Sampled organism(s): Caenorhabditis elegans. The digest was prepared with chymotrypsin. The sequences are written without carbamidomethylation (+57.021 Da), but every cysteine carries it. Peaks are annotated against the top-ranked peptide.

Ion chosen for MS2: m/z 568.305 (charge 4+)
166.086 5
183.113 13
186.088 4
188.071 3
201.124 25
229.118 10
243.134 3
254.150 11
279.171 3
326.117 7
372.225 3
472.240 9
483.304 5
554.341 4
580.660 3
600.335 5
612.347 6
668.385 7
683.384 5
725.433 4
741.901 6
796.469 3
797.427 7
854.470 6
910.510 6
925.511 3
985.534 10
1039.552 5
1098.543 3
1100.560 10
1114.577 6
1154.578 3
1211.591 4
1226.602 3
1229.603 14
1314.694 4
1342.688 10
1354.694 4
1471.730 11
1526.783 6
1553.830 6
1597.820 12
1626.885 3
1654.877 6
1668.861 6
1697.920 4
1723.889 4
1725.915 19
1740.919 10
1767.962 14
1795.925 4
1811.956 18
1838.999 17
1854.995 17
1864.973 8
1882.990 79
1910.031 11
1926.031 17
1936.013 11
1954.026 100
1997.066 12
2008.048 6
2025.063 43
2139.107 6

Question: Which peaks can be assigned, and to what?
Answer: b2+ 229.118, b4+ 472.240, b5+ 600.335, b8+ 985.534, b9+ 1100.560, b10+ 1229.603, b11+ 1342.688, b12+ 1471.730, b14+ 1740.919, b15+ 1811.956, b16+ 1882.990, b17+ 1954.026, b18+ 2025.063, b19+ 2139.107, y9-H2O+ 910.510, b10-H2O+ 1211.591, b14-NH3+ 1723.889, b16-H2O+ 1864.973, b17-H2O+ 1936.013, b18-NH3+ 2008.048, a2+ 201.124, a11+ 1314.694, a16+ 1854.995, a17+ 1926.031, a18+ 1997.066, internal AN 186.088, internal EL 243.134, internal KDK 372.225

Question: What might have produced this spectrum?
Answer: DLKDKKQEDELEIRAAAANL - 0.99

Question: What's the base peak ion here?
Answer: The peak at m/z 1954.026 is the ion b17+, which here means the first 17 residues (DLKDKKQEDELEIRAAA), charge 1+.

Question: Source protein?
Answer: Succinate--CoA ligase [ADP-forming] subunit beta, mitochondrial (suca-1, P53588), residues 261 to 280.

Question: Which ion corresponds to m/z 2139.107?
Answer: You are looking at b19+ at m/z 2139.107, which corresponds to the first 19 residues (DLKDKKQEDELEIRAAAAN), charge 1+.

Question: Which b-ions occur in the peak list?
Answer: b2, b4, b5, b8, b9, b10, b11, b12, b14, b15, b16, b17, b18 and b19.